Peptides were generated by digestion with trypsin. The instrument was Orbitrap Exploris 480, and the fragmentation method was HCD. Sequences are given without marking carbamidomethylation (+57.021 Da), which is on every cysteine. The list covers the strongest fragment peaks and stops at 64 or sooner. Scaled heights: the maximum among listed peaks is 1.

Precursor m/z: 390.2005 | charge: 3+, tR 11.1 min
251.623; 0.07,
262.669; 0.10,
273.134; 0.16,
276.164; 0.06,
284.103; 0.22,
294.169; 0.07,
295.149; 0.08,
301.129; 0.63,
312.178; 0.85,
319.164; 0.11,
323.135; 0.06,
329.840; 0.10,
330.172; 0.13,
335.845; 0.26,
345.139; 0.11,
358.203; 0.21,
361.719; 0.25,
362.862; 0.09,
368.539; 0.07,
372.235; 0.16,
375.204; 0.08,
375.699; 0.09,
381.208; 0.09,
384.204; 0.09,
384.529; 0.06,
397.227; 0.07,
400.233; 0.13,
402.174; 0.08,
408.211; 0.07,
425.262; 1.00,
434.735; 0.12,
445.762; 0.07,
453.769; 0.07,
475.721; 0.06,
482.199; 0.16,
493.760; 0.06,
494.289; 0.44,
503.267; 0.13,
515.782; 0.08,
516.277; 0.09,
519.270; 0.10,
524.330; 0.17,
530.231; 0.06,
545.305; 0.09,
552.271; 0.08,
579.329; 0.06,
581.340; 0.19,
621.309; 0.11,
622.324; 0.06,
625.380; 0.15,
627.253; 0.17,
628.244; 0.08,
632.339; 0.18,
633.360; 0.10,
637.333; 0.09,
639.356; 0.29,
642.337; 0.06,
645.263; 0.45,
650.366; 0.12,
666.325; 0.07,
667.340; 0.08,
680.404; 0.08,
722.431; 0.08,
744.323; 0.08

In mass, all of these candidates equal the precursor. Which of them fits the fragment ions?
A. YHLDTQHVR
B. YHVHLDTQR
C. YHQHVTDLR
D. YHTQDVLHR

D

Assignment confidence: 0.99
Explained peaks:
- y4²⁺, 262.669
- a2, 273.134
- y2-H2O, 294.169
- y2-NH3, 295.149
- b2, 301.129
- y2, 312.178
- b5²⁺, 323.135
- y8³⁺, 335.845
- int(TQD), 345.139
- y6-H2O²⁺, 375.204
- y6-NH3²⁺, 375.699
- b3, 402.174
- y3, 425.262
- y7²⁺, 434.735
- int(HTQD), 482.199
- y8²⁺, 503.267
- y4, 524.330
- b4, 530.231
- y5-NH3, 622.324
- b5-H2O, 627.253
- y5, 639.356
- b5, 645.263
- b6, 744.323